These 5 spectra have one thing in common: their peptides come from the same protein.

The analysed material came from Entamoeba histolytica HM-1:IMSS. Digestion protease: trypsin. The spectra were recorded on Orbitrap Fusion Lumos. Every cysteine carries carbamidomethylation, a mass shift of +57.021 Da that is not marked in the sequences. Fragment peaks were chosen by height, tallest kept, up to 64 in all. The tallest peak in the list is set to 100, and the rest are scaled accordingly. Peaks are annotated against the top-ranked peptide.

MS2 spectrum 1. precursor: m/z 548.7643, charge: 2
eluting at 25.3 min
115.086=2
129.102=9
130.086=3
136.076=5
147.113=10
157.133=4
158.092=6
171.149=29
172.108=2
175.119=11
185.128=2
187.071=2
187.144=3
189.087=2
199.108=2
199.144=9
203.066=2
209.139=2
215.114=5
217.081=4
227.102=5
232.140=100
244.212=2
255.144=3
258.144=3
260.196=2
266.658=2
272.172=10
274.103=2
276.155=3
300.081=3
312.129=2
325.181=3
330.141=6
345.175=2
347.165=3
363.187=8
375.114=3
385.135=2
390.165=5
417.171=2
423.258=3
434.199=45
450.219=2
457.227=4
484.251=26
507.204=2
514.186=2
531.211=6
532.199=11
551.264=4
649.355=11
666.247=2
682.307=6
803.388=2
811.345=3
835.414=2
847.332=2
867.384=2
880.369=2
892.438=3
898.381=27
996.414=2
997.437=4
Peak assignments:
147.113	y1
276.155	y2
363.187	y3
450.219	y4
551.264	y5
682.307	y6
811.345	y7
898.381	y8
199.144	b2
129.102	y1-18
130.086	y1-17
258.144	y2-18
345.175	y3-18
880.369	y8-18
171.149	a2
Sequence: VVSEMTSSEK (99%)

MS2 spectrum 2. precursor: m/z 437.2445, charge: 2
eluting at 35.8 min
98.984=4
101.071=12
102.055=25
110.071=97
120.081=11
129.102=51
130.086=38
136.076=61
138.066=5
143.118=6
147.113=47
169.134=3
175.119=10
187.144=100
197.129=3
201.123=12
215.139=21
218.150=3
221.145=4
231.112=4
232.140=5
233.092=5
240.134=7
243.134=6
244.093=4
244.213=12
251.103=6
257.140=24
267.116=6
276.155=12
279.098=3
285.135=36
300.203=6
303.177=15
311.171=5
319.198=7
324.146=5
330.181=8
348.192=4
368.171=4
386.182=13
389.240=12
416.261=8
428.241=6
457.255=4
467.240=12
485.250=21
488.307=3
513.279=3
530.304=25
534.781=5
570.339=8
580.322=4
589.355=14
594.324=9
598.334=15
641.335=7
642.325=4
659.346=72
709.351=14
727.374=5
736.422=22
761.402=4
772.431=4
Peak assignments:
175.119	y1
232.140	y2
303.177	y3
416.261	y4
530.304	y5
659.346	y6
330.181	y6^2
772.431	y7
215.139	b2
513.279	y5-17
257.140	y5-17^2
641.335	y6-18
642.325	y6-17
197.129	b2-18
187.144	a2
428.241	p-18^2
102.055	imm. E
Sequence: TLENIAGR (99%)

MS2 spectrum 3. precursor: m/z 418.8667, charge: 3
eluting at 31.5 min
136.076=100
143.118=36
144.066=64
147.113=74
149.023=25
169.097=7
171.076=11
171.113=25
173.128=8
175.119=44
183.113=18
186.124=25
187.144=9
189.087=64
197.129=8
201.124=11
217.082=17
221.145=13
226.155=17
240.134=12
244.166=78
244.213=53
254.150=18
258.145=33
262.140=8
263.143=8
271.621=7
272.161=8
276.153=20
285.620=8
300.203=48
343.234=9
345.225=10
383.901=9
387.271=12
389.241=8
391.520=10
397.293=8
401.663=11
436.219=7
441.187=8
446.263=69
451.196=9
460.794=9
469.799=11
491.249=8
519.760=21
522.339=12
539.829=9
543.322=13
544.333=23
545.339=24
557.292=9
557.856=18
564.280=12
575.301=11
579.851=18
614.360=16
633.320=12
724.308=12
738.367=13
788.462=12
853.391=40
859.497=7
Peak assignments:
147.113	y1
276.153	y2
389.241	y3
446.263	y4
575.301	y5
738.367	y6
853.391	y7
491.249	y8^2
519.760	y9^2
217.082	b2
258.145	y2-18
557.292	y5-18
189.087	a2
136.076	imm. Y
Sequence: DTGKDYEGLEK (99%)

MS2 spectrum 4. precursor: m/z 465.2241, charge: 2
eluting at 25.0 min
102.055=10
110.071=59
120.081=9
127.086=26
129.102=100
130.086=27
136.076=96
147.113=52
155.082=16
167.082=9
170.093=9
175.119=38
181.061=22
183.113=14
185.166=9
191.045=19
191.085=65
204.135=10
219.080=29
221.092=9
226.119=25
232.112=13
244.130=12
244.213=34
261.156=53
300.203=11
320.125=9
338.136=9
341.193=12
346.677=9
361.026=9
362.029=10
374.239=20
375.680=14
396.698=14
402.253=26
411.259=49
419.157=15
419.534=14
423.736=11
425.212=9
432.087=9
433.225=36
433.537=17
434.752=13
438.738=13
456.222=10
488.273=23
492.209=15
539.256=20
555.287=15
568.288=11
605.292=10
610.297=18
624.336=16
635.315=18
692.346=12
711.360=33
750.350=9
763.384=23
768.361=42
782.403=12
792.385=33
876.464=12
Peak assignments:
147.113	y1
261.156	y2
374.239	y3
624.336	y5
711.360	y6
782.403	y7
219.080	b2
129.102	y1-18
130.086	y1-17
244.130	y2-17
155.082	b2-64
492.209	b5-64
605.292	b6-64
191.085	a2
433.225	p-64^2
456.222	p-18^2
320.125	internal SSY-18
338.136	internal SSY
136.076	imm. Y
Sequence: M[+15.9949]ASSYINK (99%)
Likely also present: YGTANSYR, 2+, precursor 466.22. Ions: y1 175.119, b2 221.092, y3 425.212, y4 539.256, y5 610.297, y7 768.361

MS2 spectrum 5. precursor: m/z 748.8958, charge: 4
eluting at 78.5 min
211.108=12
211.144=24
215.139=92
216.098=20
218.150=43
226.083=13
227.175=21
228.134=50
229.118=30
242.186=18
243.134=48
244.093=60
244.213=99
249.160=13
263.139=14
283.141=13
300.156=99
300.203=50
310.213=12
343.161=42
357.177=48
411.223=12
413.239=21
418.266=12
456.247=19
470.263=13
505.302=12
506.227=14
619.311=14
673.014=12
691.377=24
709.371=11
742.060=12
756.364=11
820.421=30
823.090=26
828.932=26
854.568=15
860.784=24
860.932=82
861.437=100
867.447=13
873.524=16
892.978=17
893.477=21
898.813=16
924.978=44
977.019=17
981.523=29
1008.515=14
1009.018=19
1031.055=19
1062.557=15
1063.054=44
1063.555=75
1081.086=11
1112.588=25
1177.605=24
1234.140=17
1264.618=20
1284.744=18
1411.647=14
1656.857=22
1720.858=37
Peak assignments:
218.150	y2
418.266	y4
505.302	y5
691.377	y6
820.421	y7
1062.557	y9
1264.618	y11
1411.647	y12
1720.858	y15
860.932	y15^2
924.978	y16^2
981.523	y17^2
1063.054	y18^2
1112.588	y19^2
742.060	y19^3
1234.140	y21^2
823.090	y21^3
860.784	y22^3
300.156	b3
413.239	b4
1656.857	y15-64
828.932	y15-64^2
892.978	y16-64^2
1031.055	y18-64^2
310.213	internal PIV
343.161	internal NEV
357.177	internal LNE
456.247	internal LNEV
470.263	internal EILN
506.227	internal NEVY
861.437	y15^2 iso1
893.477	y16-64^2 iso1
1063.555	y18^2 iso1
Sequence: GLEILNEVYLKPIVM[+15.9949]SDNKEWSSIAK (99%)

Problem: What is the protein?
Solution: Rho guanine nucleotide exchange factor, putative (EHI_005910, C4M2M6).

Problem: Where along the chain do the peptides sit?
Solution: VVSEMTSSEK (108-117), GLEILNEVYLKPIVMSDNKEWSSIAK (122-147), MASSYINK (195-202), DTGKDYEGLEK (268-278), TLENIAGR (464-471).

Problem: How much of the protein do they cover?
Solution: Covered: 63 of 921 residues = 7%.